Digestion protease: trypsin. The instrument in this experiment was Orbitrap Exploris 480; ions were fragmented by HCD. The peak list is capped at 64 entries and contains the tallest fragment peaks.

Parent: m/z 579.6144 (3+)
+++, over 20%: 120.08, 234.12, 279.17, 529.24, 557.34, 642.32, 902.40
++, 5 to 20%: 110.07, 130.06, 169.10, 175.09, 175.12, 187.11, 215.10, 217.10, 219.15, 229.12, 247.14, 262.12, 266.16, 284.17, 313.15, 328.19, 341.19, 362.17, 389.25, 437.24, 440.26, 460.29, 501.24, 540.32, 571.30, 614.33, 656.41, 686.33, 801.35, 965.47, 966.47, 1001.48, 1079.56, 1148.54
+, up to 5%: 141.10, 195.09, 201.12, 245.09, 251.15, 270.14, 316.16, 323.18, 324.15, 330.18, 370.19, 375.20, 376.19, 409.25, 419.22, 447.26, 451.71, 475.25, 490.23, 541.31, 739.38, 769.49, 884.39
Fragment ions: [(120.08, "imm. F"), (234.12, "a2"), (902.40, "y8"), (1001.48, "y9"), (110.07, "imm. H"), (262.12, "b2"), (801.35, "y7"), (341.19, "y3"), (328.19, "int IDV"), (1148.54, "y10"), (440.26, "y4"), (686.33, "y6"), (362.17, "int DVF"), (284.17, "y2"), (571.30, "y5"), (266.16, "y2-H2O"), (501.24, "y9 2+"), (375.20, "b3"), (490.23, "b4"), (245.09, "b2-NH3"), (376.19, "int FID"), (451.71, "y8 2+"), (475.25, "int FIDV"), (447.26, "int VFVT"), (884.39, "y8-H2O")]
Peptide candidates: {"NFIDVFVTDDMVGHK": 0.99}
Modified residues: none; Intensity explained: 43%; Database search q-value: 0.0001; Precursor neutral mass: 1735.821 Da; Residues whose order the peaks leave open: N1-F2, H14-K15
Likely also present: DYLHLPPEIVPATLR, charge 3, m/z 578.66; its peaks: y1 175.12, y3 389.25, y4 460.29, b4 529.24, y5 557.34, b5 642.32, y6 656.41, b6 739.38, y7 769.49, b8 965.47